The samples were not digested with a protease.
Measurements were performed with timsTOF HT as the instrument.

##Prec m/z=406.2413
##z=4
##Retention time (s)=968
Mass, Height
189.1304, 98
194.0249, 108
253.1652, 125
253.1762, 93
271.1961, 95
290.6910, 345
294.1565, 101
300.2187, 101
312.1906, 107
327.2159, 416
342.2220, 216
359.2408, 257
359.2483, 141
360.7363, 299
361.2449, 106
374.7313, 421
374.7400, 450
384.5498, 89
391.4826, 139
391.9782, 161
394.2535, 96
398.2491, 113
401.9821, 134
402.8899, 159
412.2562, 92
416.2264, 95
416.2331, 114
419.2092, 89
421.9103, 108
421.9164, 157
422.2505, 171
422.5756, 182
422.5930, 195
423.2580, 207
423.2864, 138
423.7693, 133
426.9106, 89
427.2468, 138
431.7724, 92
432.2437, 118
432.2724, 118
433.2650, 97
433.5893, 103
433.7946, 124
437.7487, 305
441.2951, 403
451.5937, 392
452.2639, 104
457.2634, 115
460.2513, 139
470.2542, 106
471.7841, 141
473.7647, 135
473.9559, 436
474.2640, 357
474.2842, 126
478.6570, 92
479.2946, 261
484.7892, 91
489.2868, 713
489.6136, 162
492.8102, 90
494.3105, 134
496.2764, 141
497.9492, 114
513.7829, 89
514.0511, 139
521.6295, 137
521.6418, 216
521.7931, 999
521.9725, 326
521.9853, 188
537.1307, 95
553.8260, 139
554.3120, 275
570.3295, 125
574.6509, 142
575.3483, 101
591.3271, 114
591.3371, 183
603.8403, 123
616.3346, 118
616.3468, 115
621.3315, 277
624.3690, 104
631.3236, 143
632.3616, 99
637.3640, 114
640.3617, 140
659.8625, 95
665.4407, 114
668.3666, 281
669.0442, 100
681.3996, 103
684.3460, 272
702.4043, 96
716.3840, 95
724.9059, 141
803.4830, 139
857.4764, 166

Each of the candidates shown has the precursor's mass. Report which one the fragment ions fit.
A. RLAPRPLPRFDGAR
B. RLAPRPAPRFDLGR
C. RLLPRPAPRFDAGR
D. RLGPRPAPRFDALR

D = RLGPRPAPRFDALR. Matched b and y ions stand at 2 for A, 3 for B, 2 for C and 13 for D.

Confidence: 99%
Interpreted peaks:
mz,ion
253.1652,b2-NH3+
290.6910,b5++
327.2159,b3+
359.2408,y3+
374.7313,b7++
401.9821,precursor-NH3++++
421.9103,b11+++
422.2505,PRPA internal
423.2580,b8++
437.7487,y7++
451.5937,y12+++
474.2640,y4+
489.2868,y13+++
521.7931,y9++
591.3271,y10-NH3++
621.3315,y5+
632.3616,b11++
668.3666,y12-NH3++
684.3460,PAPRFD internal
724.9059,y13-NH3++
857.4764,y7-NH3+